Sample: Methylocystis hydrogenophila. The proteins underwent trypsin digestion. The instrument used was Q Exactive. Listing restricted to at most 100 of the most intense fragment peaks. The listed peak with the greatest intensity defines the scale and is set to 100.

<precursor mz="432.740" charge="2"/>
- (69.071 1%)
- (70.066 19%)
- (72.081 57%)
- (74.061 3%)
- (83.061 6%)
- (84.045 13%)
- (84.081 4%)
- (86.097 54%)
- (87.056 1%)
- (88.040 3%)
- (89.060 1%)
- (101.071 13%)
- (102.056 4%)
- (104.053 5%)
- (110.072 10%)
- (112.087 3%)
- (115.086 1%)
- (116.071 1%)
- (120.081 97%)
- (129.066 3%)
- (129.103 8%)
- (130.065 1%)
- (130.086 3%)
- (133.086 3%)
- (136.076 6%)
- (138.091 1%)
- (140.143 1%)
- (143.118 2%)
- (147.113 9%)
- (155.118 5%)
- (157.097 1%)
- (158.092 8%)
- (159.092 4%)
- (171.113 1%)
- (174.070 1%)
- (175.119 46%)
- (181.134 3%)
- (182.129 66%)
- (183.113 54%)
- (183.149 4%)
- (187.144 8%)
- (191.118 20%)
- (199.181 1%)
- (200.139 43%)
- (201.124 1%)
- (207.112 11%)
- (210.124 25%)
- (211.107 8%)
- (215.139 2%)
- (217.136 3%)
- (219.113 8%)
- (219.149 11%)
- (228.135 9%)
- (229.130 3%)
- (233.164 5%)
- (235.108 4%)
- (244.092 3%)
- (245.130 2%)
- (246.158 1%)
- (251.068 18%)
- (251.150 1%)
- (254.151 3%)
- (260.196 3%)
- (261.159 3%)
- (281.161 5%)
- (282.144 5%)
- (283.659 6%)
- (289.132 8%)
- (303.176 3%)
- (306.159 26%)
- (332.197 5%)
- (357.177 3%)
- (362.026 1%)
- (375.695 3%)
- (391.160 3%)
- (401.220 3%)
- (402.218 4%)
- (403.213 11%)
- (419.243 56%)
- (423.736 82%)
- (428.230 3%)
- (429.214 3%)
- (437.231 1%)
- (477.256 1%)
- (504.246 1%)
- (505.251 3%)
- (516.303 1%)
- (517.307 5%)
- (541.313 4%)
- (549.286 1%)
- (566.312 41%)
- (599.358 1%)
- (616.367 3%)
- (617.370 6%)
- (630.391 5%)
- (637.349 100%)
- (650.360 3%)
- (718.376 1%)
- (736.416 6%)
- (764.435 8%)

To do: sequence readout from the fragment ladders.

The precursor, m/z 432.740 with charge state 2+, has neutral mass 863.465 Da.

y ladder (C-terminus first), start = water + proton (19.018):
y1 175.119: +156.101 = R
y2 306.159: +131.040 = M
y3 419.243: +113.084 = L/I
y4 566.312: +147.069 = F
y5 637.349: +71.037 = A
y6 736.416: +99.067 = V
MH+ - last y ion: 128.06 = Q

Peptide match QVAFLMR; calc. mass 863.469 Da. Telling L from I takes more than these masses.

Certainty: very strong, 99%
Interpreted peaks:
72.081: imm V
84.045: imm Q-17
86.097: imm L/I
101.071: a1
104.053: imm M
112.087: imm R-17
120.081: imm F
143.118: int. VA-28
158.092: y1-17
171.113: int. VA
175.119: y1
191.118: int. AF-28
200.139: a2
210.124: b2-18
211.107: b2-17
217.136: int. LM-28
219.113: int. AF
228.135: b2
233.164: int. FL-28
245.130: int. LM
261.159: int. FL
281.161: b3-18
282.144: b3-17
283.659: y4(2+)
289.132: y2-17
306.159: y2
332.197: int. AFL
402.218: y3-17
419.243: y3
423.736: p-18(2+)
428.230: b4-18
429.214: b4-17
541.313: b5-18
549.286: y4-17
566.312: y4
637.349: y5
736.416: y6